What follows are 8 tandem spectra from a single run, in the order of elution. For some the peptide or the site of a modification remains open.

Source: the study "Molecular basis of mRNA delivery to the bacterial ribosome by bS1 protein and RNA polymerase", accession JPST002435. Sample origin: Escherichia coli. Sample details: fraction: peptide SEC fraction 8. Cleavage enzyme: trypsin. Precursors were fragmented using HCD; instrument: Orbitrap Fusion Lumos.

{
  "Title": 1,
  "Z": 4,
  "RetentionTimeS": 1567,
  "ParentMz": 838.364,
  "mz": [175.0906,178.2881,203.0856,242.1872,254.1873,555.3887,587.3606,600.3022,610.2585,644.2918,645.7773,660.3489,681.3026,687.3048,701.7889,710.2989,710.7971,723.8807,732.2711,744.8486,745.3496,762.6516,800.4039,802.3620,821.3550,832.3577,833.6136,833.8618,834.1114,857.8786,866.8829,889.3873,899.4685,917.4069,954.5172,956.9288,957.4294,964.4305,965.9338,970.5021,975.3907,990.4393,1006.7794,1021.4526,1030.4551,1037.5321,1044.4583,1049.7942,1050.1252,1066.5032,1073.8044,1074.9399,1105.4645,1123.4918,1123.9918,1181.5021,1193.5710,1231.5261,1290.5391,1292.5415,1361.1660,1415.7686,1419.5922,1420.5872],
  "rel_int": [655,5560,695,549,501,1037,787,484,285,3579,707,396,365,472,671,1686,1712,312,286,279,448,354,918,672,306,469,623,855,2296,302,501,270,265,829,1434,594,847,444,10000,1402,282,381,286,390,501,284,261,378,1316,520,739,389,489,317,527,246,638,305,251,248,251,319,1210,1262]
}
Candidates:
1) MAEENKWTDNAEPTEDSSDYHVTTSQHAR at M+1: 75%
2) MAEENKWTDN[Deamidated]AEPTEDSSDYHVTTSQHAR: 10%
The 1 Da shift has two readings: isotope or deamidation.
From protein: Translation initiation factor IF-2 (infB, P0A706); Location: 209-237
Labelled peaks, assuming the first: 175.0906 -> a2 | 203.0856 -> b2 | 600.3022 -> y10^2 | 610.2585 -> b10^2 | 644.2918 -> y17^3 | 645.7773 -> b11^2 | 687.3048 -> y18^3 | 701.7889 -> b12-17^2 | 710.2989 -> b12^2 | 710.7971 -> b12^2 M+1 | 744.8486 -> y13^2 | 745.3496 -> y13^2 M+1 | 800.4039 -> y7 | 802.3620 -> y14^2 | 833.6136 -> prec-18^4 | 833.8618 -> prec-17^4 | 834.1114 -> prec-17^4 M+1 | 857.8786 -> y15-18^2 | 866.8829 -> y15^2 | 889.3873 -> b7 | 899.4685 -> y8 | 917.4069 -> y16^2 | 956.9288 -> y17-18^2 | 957.4294 -> y17-17^2 | 965.9338 -> y17^2 | 990.4393 -> b8 | 1006.7794 -> y26^3 | 1021.4526 -> y18-18^2 | 1030.4551 -> y18^2 | 1049.7942 -> y27^3 | 1050.1252 -> y27^3 M+1 | 1105.4645 -> b9 | 1290.5391 -> b11 | 1419.5922 -> b12 | 1420.5872 -> b12 M+1

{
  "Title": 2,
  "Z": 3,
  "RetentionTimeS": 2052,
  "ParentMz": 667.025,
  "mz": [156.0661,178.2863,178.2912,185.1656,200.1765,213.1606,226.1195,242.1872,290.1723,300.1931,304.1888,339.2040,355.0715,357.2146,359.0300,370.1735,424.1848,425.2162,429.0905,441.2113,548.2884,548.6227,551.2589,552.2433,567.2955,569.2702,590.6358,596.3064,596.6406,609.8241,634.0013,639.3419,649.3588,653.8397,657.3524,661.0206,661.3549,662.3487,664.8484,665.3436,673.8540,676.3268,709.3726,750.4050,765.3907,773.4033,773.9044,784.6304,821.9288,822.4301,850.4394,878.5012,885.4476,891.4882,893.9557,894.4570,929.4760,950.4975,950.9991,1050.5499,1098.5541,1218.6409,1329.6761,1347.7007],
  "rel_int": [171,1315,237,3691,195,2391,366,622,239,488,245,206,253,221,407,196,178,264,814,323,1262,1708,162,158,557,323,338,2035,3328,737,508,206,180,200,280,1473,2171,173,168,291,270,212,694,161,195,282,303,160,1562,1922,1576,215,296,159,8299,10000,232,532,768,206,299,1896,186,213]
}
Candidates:
1) VLSGPQAQPAGDKAEFIE[Methyl]K: 85%
2) VLSGPQAQPAGDKAE[Methyl]FIEK: 5%
The fragments leave the site open.
From protein: 6-phosphogluconate dehydrogenase, decarboxylating (gnd, P00350); Location: 302-320; Residues whose order the peaks leave open: P9-A10, G11-D12, A14-I17, E18-K19
Labelled peaks, assuming the first: 185.1656 -> a2 | 213.1606 -> b2 | 226.1195 -> int(PQ) | 290.1723 -> y2 | 300.1931 -> b3 | 339.2040 -> b4-18 | 357.2146 -> b4 | 370.1735 -> int(SGPQ) | 425.2162 -> int(PQAQ) | 567.2955 -> y16^3 | 596.3064 -> y17^3 | 596.6406 -> y17^3 M+1 | 609.8241 -> y11^2 | 634.0013 -> y18^3 | 661.0206 -> prec-18^3 | 661.3549 -> prec-17^3 | 662.3487 -> y5-17 | 664.8484 -> y12-18^2 | 665.3436 -> y12-17^2 | 673.8540 -> y12^2 | 709.3726 -> y13^2 | 750.4050 -> y6 | 773.4033 -> y14^2 | 773.9044 -> y14^2 M+1 | 821.9288 -> y15^2 | 822.4301 -> y15^2 M+1 | 850.4394 -> y16^2 | 878.5012 -> y7 | 885.4476 -> y17-17^2 | 893.9557 -> y17^2 | 894.4570 -> y17^2 M+1 | 950.4975 -> y18^2 | 950.9991 -> y18^2 M+1 | 1050.5499 -> y9 | 1218.6409 -> y11 | 1329.6761 -> y12-17

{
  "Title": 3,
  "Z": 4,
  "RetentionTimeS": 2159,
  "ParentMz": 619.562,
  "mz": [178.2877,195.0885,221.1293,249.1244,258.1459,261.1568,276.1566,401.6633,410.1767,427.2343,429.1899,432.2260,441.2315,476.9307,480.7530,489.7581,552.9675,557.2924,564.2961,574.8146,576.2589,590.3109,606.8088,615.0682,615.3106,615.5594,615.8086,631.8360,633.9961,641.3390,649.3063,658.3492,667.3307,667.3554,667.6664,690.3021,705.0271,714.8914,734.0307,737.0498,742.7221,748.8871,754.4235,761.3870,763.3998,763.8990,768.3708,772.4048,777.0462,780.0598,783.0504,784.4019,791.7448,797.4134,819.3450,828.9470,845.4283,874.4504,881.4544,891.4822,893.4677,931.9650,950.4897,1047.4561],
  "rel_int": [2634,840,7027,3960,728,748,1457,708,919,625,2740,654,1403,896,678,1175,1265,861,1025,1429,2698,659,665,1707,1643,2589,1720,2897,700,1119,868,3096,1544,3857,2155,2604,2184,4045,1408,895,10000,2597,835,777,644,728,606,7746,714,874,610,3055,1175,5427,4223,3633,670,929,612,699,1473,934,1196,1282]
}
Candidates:
1) HGYAFNELDLGKREPVTE[Methyl]EEK: 45%
2) HGYAFNELDLGKREPVTEE[Methyl]EK: 45%
The fragments leave the site open.
From protein: Macrodomain Ori protein (maoP, P0ADN4); Location: 38-58
Labelled peaks, assuming the first: 195.0885 -> b2 | 258.1459 -> y2-18 | 276.1566 -> y2 | 401.6633 -> b7-17^2 | 410.1767 -> b7^2 | 429.1899 -> b4 | 476.9307 -> y12^3 | 552.9675 -> y14^3 | 576.2589 -> b5 | 615.3106 -> prec-17^4 | 615.5594 -> prec-17^4 M+1 | 615.8086 -> prec-17^4 M+2 | 633.9961 -> y16^3 | 649.3063 -> y5 | 658.3492 -> y11^2 | 690.3021 -> b6 | 714.8914 -> y12^2 | 734.0307 -> b19^3 | 763.3998 -> y13-18^2 | 763.8990 -> y13-17^2 | 772.4048 -> y13^2 | 777.0462 -> b20^3 | 780.0598 -> y20^3 | 819.3450 -> b7 | 828.9470 -> y14^2 | 845.4283 -> y7 | 893.4677 -> y15^2 | 950.4897 -> y16^2 | 1047.4561 -> b9

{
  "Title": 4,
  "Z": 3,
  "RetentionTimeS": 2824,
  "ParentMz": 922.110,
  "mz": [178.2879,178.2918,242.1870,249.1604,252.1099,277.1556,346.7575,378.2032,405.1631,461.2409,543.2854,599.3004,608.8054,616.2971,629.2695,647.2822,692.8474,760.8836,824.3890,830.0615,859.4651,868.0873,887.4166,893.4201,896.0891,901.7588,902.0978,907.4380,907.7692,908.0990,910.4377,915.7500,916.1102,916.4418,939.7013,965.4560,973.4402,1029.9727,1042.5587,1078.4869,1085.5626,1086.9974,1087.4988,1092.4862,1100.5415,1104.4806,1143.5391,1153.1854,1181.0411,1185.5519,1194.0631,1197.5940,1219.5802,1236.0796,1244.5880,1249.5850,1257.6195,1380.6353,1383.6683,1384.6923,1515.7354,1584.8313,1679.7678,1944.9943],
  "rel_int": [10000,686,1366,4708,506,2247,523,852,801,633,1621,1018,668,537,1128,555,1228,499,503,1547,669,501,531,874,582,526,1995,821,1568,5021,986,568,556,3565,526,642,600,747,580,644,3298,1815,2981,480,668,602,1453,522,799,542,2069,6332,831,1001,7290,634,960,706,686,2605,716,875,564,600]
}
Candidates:
1) YITTLNENYHMPAMPEGAEEGIRK: 90%
From protein: Pyruvate dehydrogenase E1 component (aceE, P0AFG9); Location: 689-712; Residues whose order the peaks leave open: Y1-I2, N8-H10, P12-A13, P15-E16, G17-K24
Labelled peaks: 249.1604 -> a2 | 277.1556 -> b2 | 378.2032 -> b3 | 461.2409 -> b4-18 | 543.2854 -> y10^2 | 608.8054 -> y11^2 | 616.2971 -> b10-18^2 | 692.8474 -> y13^2 | 830.0615 -> y22^3 | 859.4651 -> y8 | 916.1102 -> prec-18^3 | 916.4418 -> prec-17^3 | 965.4560 -> y17^2 | 1029.9727 -> y18^2 | 1078.4869 -> y19-17^2 | 1085.5626 -> y10 | 1086.9974 -> y19^2 | 1087.4988 -> y19^2 M+1 | 1143.5391 -> y20^2 | 1185.5519 -> y21-17^2 | 1194.0631 -> y21^2 | 1236.0796 -> y22-17^2 | 1244.5880 -> y22^2 | 1249.5850 -> b10 | 1380.6353 -> b11 | 1384.6923 -> y13 | 1515.7354 -> y14 | 1679.7678 -> b14

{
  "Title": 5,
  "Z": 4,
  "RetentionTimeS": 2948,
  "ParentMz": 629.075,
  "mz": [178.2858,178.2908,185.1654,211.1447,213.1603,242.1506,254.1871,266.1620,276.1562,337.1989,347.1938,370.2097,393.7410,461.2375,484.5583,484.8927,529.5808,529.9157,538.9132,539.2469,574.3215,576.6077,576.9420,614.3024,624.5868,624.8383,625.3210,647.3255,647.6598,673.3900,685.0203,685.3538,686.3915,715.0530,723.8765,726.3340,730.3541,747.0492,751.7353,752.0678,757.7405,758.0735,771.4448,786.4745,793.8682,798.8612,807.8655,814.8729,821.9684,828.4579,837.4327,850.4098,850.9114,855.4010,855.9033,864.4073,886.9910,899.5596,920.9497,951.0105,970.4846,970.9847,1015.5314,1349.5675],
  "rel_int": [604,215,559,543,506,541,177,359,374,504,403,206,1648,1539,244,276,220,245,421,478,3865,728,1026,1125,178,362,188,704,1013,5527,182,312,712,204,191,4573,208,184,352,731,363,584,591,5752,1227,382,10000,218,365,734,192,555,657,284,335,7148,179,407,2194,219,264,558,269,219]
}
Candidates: none found

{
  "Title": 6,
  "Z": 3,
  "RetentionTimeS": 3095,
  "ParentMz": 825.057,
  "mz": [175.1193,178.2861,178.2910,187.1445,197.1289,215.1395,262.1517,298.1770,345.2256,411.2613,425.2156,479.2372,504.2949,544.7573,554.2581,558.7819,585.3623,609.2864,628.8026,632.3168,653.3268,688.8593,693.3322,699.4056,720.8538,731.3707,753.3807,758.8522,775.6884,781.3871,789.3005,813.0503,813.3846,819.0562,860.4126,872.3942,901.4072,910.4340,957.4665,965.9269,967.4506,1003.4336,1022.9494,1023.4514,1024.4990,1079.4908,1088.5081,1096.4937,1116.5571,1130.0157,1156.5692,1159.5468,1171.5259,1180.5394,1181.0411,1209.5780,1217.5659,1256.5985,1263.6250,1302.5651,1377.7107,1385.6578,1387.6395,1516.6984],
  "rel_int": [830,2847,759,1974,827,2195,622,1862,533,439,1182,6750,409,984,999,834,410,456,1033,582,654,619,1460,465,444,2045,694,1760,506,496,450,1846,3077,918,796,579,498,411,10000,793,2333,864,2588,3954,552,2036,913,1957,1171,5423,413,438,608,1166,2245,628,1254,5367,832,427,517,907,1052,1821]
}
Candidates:
1) ITTLNENYHMPAMPEGAEEGIR: 99%
From protein: Pyruvate dehydrogenase E1 component (aceE, P0AFG9); Location: 690-711; Residues whose order the peaks leave open: N7-H9, G16-E19, G20-I21
Labelled peaks: 175.1193 -> y1 | 187.1445 -> a2 | 197.1289 -> b2-18 | 215.1395 -> b2 | 298.1770 -> b3-18 | 345.2256 -> y3 | 411.2613 -> b4-18 | 479.2372 -> y9^2 | 544.7573 -> y10^2 | 609.2864 -> b10^2 | 628.8026 -> y12^2 | 693.3322 -> b12^2 | 731.3707 -> y7 | 758.8522 -> b13^2 | 819.0562 -> prec-18^3 | 860.4126 -> y8 | 901.4072 -> y16^2 | 957.4665 -> y9 | 965.9269 -> y17^2 | 1022.9494 -> y18^2 | 1023.4514 -> y18^2 M+1 | 1079.4908 -> y19^2 | 1088.5081 -> y10 | 1130.0157 -> y20^2 | 1159.5468 -> y11 | 1171.5259 -> y21-18^2 | 1180.5394 -> y21^2 | 1181.0411 -> y21^2 M+1 | 1217.5659 -> b10 | 1256.5985 -> y12 | 1385.6578 -> b12 | 1387.6395 -> y13 | 1516.6984 -> b13

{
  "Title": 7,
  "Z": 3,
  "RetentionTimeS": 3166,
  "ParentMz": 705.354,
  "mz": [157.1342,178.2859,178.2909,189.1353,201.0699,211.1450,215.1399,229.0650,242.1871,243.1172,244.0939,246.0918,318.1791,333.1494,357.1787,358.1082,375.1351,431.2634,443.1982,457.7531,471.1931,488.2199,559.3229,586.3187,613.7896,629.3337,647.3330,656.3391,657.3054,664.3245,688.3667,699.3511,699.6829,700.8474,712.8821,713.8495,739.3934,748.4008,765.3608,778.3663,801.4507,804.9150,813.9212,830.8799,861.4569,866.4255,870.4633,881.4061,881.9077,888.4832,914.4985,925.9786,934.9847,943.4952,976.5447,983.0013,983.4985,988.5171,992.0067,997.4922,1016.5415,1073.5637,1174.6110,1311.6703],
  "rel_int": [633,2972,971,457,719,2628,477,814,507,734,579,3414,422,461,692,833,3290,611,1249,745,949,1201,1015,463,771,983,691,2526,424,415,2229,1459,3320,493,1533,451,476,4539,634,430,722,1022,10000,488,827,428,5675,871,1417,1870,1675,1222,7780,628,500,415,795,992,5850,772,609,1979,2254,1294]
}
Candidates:
1) MNELMALHTGQSLEQIER[Methyl]: 45%
2) MNELMALHTGQSLEQIE[Methyl]R: 45%
The fragments leave the site open.
From protein: ATP-dependent Clp protease proteolytic subunit (clpP, P0A6G9); Location: 163-180
Labelled peaks, assuming the first: 189.1353 -> y1 | 229.0650 -> b2-17 | 244.0939 -> int(NE) | 246.0918 -> b2 | 318.1791 -> y2 | 357.1787 -> int(NEL) | 358.1082 -> b3-17 | 375.1351 -> b3 | 431.2634 -> y3 | 471.1931 -> b4-17 | 488.2199 -> b4 | 559.3229 -> y4 | 613.7896 -> b11^2 | 647.3330 -> y11-18^2 | 656.3391 -> y11^2 | 657.3054 -> b12^2 | 688.3667 -> y5 | 699.3511 -> prec-18^3 | 699.6829 -> prec-17^3 | 712.8821 -> y12^2 | 713.8495 -> b13^2 | 739.3934 -> y13-18^2 | 748.4008 -> y13^2 | 778.3663 -> b14^2 | 801.4507 -> y6 | 804.9150 -> y14-18^2 | 813.9212 -> y14^2 | 861.4569 -> y15-18^2 | 870.4633 -> y15^2 | 888.4832 -> y7 | 925.9786 -> y16-18^2 | 934.9847 -> y16^2 | 983.0013 -> y17-18^2 | 983.4985 -> y17-17^2 | 992.0067 -> y17^2 | 1016.5415 -> y8 | 1073.5637 -> y9 | 1174.6110 -> y10 | 1311.6703 -> y11

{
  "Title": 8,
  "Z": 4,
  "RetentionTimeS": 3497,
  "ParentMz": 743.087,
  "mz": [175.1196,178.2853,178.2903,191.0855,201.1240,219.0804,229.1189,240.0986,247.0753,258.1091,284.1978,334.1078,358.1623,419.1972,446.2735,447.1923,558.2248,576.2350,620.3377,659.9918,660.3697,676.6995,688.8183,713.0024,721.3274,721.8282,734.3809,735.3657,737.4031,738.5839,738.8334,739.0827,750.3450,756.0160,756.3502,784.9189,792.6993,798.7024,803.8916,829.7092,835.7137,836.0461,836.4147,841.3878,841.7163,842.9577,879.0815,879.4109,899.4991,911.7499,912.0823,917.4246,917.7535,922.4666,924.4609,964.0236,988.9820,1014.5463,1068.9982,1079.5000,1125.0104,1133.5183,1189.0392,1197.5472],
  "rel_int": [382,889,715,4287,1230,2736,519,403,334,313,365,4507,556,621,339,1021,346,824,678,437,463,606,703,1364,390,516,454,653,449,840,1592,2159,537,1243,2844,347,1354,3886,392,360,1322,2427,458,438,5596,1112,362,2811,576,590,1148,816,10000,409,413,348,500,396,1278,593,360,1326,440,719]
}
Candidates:
1) SMDLEQEC[Carbamidomethyl]EQLREELNETN[Deamidated]SETKR: 95%
From protein: DNA-directed RNA polymerase subunit beta' (rpoC, P0A8T8); Location: 191-214; Residues whose order the peaks leave open: Q10-L11, R12-L15, N16-E17, S20-K23
Labelled peaks: 175.1196 -> y1 | 191.0855 -> a2 | 201.1240 -> int(DL-28) | 219.0804 -> b2 | 229.1189 -> int(DL) | 240.0986 -> int(EQ-18) | 247.0753 -> int(MD) | 258.1091 -> int(EQ) | 334.1078 -> b3 | 358.1623 -> int(DLE) | 419.1972 -> a4 | 447.1923 -> b4 | 558.2248 -> b5-18 | 576.2350 -> b5 | 620.3377 -> y5 | 713.0024 -> y17^3 | 721.3274 -> y23^4 | 735.3657 -> y6 | 738.5839 -> prec-18^4 | 738.8334 -> prec-17^4 | 739.0827 -> prec-17^4 M+1 | 756.0160 -> y18^3 | 756.3502 -> y18^3 M+1 | 798.7024 -> y19^3 | 803.8916 -> y13^2 | 836.4147 -> y7 | 841.7163 -> y20^3 | 879.4109 -> y21^3 | 917.7535 -> y22^3 | 924.4609 -> y15^2 | 988.9820 -> y16^2 | 1068.9982 -> y17^2 | 1079.5000 -> y9 | 1125.0104 -> y18-17^2 | 1133.5183 -> y18^2 | 1189.0392 -> y19-17^2 | 1197.5472 -> y19^2